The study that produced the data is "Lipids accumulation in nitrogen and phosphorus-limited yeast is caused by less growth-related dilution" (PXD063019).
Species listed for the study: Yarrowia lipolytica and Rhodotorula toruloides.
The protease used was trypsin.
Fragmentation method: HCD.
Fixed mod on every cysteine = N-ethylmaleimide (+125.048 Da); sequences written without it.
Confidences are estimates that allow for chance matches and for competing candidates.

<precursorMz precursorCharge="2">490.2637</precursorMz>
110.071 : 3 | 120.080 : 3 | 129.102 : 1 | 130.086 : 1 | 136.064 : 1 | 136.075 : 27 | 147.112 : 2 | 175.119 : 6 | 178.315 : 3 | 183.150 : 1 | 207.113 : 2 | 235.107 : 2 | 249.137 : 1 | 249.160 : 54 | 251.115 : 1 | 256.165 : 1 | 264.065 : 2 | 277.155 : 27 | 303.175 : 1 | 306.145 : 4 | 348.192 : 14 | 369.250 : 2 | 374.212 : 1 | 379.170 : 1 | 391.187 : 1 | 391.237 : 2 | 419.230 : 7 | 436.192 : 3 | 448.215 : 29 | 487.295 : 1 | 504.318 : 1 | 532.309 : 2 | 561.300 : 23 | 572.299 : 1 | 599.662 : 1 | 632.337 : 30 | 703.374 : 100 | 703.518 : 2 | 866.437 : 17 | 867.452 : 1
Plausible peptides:
1. LYAALGTDR | high, 99%
Mods: none
Theoretical neutral mass: 978.5134 Da
Mass error: -0.6 ppm
Intensity explained: 91%
Backbone bonds with an ion: 6 of 8
Neutral mass: 978.513 Da
Fragment annotation:
- immonium Y, 136.075
- y1, 175.119
- internal YA-CO, 207.113
- internal YA, 235.107
- a2, 249.160
- internal AAL, 256.165
- b2, 277.155
- internal YAA, 306.145
- b3, 348.192
- a4, 391.237
- b4, 419.230
- y4, 448.215
- a5, 504.318
- b5, 532.309
- y5, 561.300
- y6, 632.337
- y7, 703.374
- y8, 866.437